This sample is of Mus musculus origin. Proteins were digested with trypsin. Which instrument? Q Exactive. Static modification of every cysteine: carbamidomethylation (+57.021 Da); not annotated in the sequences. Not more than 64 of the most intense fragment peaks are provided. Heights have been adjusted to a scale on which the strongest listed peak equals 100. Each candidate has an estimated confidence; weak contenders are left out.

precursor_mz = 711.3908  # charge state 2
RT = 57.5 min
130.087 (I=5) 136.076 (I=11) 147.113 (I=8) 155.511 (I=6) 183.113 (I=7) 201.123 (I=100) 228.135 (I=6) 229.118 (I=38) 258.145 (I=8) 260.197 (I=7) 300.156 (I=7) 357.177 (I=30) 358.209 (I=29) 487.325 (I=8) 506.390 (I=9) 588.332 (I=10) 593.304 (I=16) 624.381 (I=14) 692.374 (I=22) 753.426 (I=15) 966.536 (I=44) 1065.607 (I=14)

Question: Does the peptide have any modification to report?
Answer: No, none.

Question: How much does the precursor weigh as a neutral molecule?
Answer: The neutral mass is 1420.767 Da, from (m/z − 1.00728) × 2.

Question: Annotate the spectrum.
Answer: 147.113 y1, 487.325 y4, 624.381 y5, 753.426 y6, 966.536 y8, 1065.607 y9, 229.118 b2, 357.177 b3, 130.087 y1-17, 258.145 y2-17, 588.332 y10-18^2, 201.123 a2, 228.135 int(QV)

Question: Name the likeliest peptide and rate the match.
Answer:
1) DLQVNVEHLVQK (secure, 99%)